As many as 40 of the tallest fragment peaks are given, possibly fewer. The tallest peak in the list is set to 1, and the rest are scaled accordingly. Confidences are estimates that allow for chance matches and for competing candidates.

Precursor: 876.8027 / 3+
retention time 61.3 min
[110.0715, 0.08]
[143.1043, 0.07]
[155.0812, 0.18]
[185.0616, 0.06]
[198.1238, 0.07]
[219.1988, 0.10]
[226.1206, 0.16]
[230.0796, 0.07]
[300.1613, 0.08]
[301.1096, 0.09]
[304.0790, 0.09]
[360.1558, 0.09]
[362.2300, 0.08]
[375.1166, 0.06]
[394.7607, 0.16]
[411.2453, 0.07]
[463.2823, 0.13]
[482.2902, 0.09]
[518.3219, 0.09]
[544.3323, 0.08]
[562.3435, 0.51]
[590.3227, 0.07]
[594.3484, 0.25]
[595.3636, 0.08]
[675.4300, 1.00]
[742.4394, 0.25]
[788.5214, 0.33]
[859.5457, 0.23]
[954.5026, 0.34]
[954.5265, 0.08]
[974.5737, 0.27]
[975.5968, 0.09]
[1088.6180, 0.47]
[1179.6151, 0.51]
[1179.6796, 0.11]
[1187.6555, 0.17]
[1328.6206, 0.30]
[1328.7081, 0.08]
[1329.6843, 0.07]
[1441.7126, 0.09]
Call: [+304.2054]-GTVLLADNVIC[+45.9877]PGAPDFLAHVR
Certainty: very high
Modified residues: an iTRAQ 8-plex tag on the N-terminus and methylthio (MMTS) blocking on C11 | Chemical formula: C110[13C]7H190N31[15N]O32S2 | Calculated monoisotopic mass: 2627.3871 Da | Mass error: -0.3 ppm | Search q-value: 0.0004 | Source protein: Catechol O-methyltransferase (COMT, P21964) | Position in protein: 213-234 | Protein's organism: Homo sapiens | Observed mass: 2627.386 Da | Residues whose order the peaks leave open: P12-A14, P15-D16, H20-R22
Explained peaks:
[110.0715, 0.08] H immonium
[143.1043, 0.07] ?
[155.0812, 0.18] int PG
[185.0616, 0.06] ?
[198.1238, 0.07] ?
[219.1988, 0.10] ?
[226.1206, 0.16] ?
[230.0796, 0.07] ?
[300.1613, 0.08] ?
[301.1096, 0.09] ?
[304.0790, 0.09] int C[+45.9877]PG
[360.1558, 0.09] int PDF
[362.2300, 0.08] b1
[375.1166, 0.06] int C[+45.9877]PGA
[394.7607, 0.16] ?
[411.2453, 0.07] y3
[463.2823, 0.13] b2
[482.2902, 0.09] y4
[518.3219, 0.09] ?
[544.3323, 0.08] b3-H2O
[562.3435, 0.51] b3
[590.3227, 0.07] y11^2
[594.3484, 0.25] ?
[595.3636, 0.08] y5
[675.4300, 1.00] b4
[742.4394, 0.25] y6
[788.5214, 0.33] b5
[859.5457, 0.23] b6
[954.5026, 0.34] ?
[954.5265, 0.08] y8
[974.5737, 0.27] b7
[975.5968, 0.09] ?
[1088.6180, 0.47] b8
[1179.6151, 0.51] y11
[1179.6796, 0.11] ?
[1187.6555, 0.17] ?
[1328.6206, 0.30] y12
[1328.7081, 0.08] ?
[1329.6843, 0.07] ?
[1441.7126, 0.09] y13

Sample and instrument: Sampled organism(s): Homo sapiens. The study examines how the proteome of the human lung adenocarcinoma cell line Calu-3 changes on SARS-CoV-2 infection. Infection was done with and without calpeptin, a cysteine protease inhibitor that acts on the viral protease Mpro and on host cathepsin L and calpain. Each sample was fractionated, apparently by cation exchange, and the fractions were analysed by LC-MS/MS. Cell lysate proteins digested and fractionated (apparently cation exchange, CEX fractions); 85 min LC gradient on a TripleTOF 5600. Conditions of this sample: strain: Calu-3; material: cells. Digest: trypsin. Instrument: TripleTOF 5600.